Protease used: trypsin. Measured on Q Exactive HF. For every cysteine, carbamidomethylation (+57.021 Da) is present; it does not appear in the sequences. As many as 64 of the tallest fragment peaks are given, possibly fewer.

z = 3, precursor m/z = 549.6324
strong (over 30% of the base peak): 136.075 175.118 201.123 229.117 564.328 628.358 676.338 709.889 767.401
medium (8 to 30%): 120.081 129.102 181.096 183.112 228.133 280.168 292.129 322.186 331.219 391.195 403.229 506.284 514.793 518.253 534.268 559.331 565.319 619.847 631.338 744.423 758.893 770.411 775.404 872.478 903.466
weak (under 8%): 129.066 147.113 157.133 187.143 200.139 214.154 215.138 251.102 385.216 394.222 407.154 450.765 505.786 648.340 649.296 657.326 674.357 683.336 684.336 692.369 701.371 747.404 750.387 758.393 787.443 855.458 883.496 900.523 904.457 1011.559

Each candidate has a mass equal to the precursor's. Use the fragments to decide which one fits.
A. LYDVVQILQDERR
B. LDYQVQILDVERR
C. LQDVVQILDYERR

B, sequence LDYQVQILDVERR.

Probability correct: 0.99
Assigned peaks: 136.075 Y immonium; 175.118 y1; 200.139 internal QV-CO; 201.123 a2; 228.133 internal QV; 229.117 b2; 280.168 y4²⁺; 292.129 internal YQ; 331.219 y2; 385.216 y6-H2O²⁺; 391.195 internal YQV; 394.222 y6²⁺; 407.154 internal DYQ; 450.765 y7²⁺; 505.786 y8-H2O²⁺; 506.284 y8-NH3²⁺; 514.793 y8²⁺; 559.331 y4; 564.328 y9²⁺; 619.847 y10-NH3²⁺; 628.358 y10²⁺; 657.326 y5-NH3; 674.357 y5; 701.371 y11-NH3²⁺; 709.889 y11²⁺; 758.393 y12-H2O²⁺; 758.893 y12-NH3²⁺; 767.401 y12²⁺; 770.411 y6-NH3; 787.443 y6; 883.496 y7-NH3; 900.523 y7; 1011.559 y8-NH3